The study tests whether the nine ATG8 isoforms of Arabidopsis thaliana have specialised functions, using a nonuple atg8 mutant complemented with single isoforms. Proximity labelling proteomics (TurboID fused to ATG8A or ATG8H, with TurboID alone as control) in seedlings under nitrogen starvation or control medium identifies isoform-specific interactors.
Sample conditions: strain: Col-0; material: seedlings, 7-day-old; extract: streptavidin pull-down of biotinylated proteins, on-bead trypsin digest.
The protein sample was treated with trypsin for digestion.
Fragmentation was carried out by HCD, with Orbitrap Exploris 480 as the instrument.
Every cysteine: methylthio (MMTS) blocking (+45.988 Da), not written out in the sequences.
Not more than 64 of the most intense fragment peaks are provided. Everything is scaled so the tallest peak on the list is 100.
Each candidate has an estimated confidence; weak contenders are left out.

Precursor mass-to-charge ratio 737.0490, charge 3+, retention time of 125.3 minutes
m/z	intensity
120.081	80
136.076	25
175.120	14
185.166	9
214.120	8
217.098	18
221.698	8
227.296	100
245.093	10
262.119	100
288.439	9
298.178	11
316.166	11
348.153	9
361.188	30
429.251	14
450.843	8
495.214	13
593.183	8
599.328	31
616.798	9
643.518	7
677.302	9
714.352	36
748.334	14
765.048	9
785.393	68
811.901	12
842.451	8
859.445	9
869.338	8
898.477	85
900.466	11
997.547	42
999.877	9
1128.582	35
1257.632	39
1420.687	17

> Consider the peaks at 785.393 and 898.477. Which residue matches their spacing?
Between the peaks lies a gap of 113.084, matching leucine or isoleucine (L/I), for which the residue mass is 113.084.

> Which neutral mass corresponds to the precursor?
It comes to 2208.125 Da, via (m/z − 1.00728) × 3.

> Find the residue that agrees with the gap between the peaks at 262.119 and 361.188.
The interval measures 99.069 and matches valine (V), residue mass 99.068.

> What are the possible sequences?
1. FNVLLTTYEMVLADSSHLR (0.99)

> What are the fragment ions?
262.119 b2, 898.477 y8, 120.081 Imm-F, 785.393 y7, 997.547 y9, 1257.632 y11, 714.352 y6, 1128.582 y10, 599.328 y5, 361.188 b3, 136.076 Imm-Y, 1420.687 y12, 175.120 y1, 495.214 internal TTYE, 811.901 y14(2+), 245.093 b2-NH3, 214.120 internal NV

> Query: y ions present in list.
y1, y5, y6, y7, y8, y9, y10, y11, y12 and y14.

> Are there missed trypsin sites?
Missed sites: 0.

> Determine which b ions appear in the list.
b2 and b3.